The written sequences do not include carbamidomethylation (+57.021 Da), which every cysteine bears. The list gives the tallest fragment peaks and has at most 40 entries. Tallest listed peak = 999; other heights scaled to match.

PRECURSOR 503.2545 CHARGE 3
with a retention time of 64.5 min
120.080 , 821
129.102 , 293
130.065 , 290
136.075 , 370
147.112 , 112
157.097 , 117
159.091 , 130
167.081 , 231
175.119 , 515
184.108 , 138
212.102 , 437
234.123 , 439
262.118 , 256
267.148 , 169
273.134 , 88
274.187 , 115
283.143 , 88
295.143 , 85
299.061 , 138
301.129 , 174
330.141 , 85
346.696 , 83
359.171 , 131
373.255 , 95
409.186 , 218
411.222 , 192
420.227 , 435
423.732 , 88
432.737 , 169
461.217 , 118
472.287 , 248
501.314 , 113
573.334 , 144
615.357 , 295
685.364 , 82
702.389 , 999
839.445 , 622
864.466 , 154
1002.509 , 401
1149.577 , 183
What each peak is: 120.080 is imm(F) | 136.075 is imm(Y) | 175.119 is y1 | 184.108 is a2 | 212.102 is b2 | 234.123 is internal NF-CO | 262.118 is internal NF | 267.148 is internal FF-CO | 273.134 is internal YH-CO | 274.187 is y2 | 295.143 is internal FF | 301.129 is internal YH | 330.141 is internal SNQ | 359.171 is b3 | 373.255 is y3 | 409.186 is internal NFF | 411.222 is y7-H2O++ | 420.227 is y7++ | 501.314 is y4 | 615.357 is y5 | 685.364 is y6-NH3 | 702.389 is y6 | 839.445 is y7 | 1002.509 is y8 | 1149.577 is y9
Leading candidate: PNFFYHSNQVVR
Est. probability: 99%
Modifications: none
Monoisotopic mass: 1506.7368 Da
Precursor error: +3.2 ppm
Share of listed intensity explained: 76%
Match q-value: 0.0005
Observed mass: 1506.742 Da
Peptide ends: one end was not made by the enzyme
Order not fixed by the main ion series: P1-N2

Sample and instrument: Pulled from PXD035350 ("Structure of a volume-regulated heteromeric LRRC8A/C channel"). The study's record names Homo sapiens and Mus musculus. Proteolysis was carried out with trypsin. Data acquired on Orbitrap Exploris 480.